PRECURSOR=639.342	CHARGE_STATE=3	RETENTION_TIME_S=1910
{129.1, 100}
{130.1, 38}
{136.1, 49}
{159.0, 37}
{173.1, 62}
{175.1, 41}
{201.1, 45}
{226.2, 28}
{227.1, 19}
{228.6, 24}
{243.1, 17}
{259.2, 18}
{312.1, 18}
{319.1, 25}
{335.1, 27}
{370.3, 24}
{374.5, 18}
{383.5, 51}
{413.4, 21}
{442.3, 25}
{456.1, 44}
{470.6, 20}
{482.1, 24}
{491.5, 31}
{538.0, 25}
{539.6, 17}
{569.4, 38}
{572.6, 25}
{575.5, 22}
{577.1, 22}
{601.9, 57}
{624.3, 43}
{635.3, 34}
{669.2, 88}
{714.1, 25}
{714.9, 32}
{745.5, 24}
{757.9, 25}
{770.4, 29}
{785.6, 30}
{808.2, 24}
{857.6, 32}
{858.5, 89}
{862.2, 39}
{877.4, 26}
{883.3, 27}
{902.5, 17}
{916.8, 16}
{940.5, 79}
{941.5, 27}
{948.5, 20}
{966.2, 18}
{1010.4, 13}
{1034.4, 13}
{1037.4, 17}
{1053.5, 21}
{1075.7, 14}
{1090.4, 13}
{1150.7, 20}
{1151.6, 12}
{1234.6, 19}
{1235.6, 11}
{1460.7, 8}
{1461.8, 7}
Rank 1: [Acetyl]-ASPSRQPPLGGSGLLHGSR
Match probability: 99%
PTMs: acetylation on the N-terminus
Molecular formula: C81H134N28O26
Share of listed intensity explained: 46%
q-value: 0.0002
Taxon: Mus musculus
Precursor neutral mass: 1915.004 Da
Fragment ions: {"a2": 173.1, "y1": 175.1, "b2": 201.1, "y4²⁺": 228.6, "y3": 319.1, "b6²⁺": 335.1, "y7²⁺": 370.3, "y9²⁺": 442.3, "y4": 456.1, "y10²⁺": 470.6, "y5": 569.4, "y17³⁺": 572.6, "y18³⁺": 601.9, "y13²⁺": 624.3, "b6": 669.2, "y17²⁺": 858.5, "y10": 940.5, "y10 isotope": 941.5, "y11": 1053.5, "b11": 1090.4, "y12": 1150.7, "y12 isotope": 1151.6, "b13": 1234.6, "b13 isotope": 1235.6, "b15": 1460.7, "b15 isotope": 1461.8}

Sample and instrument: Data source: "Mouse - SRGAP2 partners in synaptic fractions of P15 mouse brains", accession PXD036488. The sample originates from Mus musculus. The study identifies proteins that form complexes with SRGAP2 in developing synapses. Protease: trypsin. Acquired on Orbitrap Fusion with HCD. The fragment scans are low resolution (about ±0.5 m/z).